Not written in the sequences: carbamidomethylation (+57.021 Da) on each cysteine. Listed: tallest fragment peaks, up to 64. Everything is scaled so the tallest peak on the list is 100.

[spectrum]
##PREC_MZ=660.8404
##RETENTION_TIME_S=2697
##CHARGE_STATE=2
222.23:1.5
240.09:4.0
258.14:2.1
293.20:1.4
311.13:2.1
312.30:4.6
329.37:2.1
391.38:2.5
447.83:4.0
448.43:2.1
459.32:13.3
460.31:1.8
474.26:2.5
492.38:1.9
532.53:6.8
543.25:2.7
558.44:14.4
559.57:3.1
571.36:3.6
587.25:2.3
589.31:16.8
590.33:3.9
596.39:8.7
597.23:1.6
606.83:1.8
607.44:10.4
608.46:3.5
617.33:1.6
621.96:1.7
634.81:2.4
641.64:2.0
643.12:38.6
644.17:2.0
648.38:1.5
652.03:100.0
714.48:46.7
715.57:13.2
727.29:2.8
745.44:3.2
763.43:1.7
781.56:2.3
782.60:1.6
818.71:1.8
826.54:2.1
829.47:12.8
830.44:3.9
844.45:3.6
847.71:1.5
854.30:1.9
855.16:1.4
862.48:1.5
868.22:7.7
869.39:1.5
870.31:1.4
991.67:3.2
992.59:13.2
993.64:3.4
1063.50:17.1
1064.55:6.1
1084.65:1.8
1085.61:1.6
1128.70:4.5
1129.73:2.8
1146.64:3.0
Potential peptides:
- EKAYDGVVFHR	very high
Calculated monoisotopic mass: 1319.6622 Da
Mass error: +3.0 ppm
Intensity explained: 72%
Backbone bonds with an ion: 8 of 10
Neutral mass: 1319.666 Da
Identified fragments: [(459.32, "y3"), (558.44, "y4"), (714.48, "y6"), (829.47, "y7"), (992.59, "y8"), (1063.50, "y9"), (532.53, "y9^2"), (596.39, "y10^2"), (258.14, "b2"), (607.44, "b5"), (763.43, "b7"), (862.48, "b8"), (1146.64, "b10"), (474.26, "b4-18"), (589.31, "b5-18"), (745.44, "b7-18"), (844.45, "b8-18"), (991.67, "b9-18"), (1128.70, "b10-18"), (652.03, "parent-18^2"), (460.31, "y3 iso1"), (559.57, "y4 iso1"), (608.46, "b5 iso1"), (715.57, "y6 iso1"), (830.44, "y7 iso1"), (993.64, "y8 iso1"), (1064.55, "y9 iso1")]

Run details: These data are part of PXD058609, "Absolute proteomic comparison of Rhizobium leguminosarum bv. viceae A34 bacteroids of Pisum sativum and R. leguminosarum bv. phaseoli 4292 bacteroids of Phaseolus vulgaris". Recorded for this sample: material: root nodule bacteroids. Digest: trypsin. Spectra were recorded on LTQ Orbitrap using CID fragmentation. Expect fragment mass errors of up to 0.5 m/z.